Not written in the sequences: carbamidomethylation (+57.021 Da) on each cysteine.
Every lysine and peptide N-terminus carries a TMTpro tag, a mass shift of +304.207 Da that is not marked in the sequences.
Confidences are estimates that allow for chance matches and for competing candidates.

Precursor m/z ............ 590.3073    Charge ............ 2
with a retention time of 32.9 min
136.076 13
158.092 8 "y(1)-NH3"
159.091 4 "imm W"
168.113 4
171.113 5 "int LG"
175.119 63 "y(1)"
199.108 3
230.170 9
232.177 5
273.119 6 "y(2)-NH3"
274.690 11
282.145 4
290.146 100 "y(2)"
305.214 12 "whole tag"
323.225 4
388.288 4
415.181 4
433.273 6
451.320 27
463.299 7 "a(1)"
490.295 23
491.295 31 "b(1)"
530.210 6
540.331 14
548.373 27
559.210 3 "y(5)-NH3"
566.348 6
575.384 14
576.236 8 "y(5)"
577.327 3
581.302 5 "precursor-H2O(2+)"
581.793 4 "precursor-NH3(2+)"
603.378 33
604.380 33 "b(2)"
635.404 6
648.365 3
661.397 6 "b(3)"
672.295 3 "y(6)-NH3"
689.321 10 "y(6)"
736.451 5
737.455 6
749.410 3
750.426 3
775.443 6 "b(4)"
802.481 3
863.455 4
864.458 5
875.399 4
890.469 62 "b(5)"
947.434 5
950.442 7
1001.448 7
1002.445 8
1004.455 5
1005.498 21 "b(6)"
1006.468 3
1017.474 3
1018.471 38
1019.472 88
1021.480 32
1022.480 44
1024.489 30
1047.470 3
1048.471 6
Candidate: WLGNDDR
Estimated probability: 0.99
Modified residues: only the fixed ones; Elemental formula: C45[13C]7H79N13[15N]2O16; Calculated monoisotopic mass: 1178.6005 Da; Mass error: -0.4 ppm; Explained intensity: 42%; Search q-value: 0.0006; Taxon: Mus musculus; Neutral mass: 1178.600 Da

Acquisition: Organism of origin: Mus musculus. Sample details: extract: streptavidin-enriched biotinylated proteins; fraction: fraction 5. Digest: trypsin. The method of fragmentation was HCD.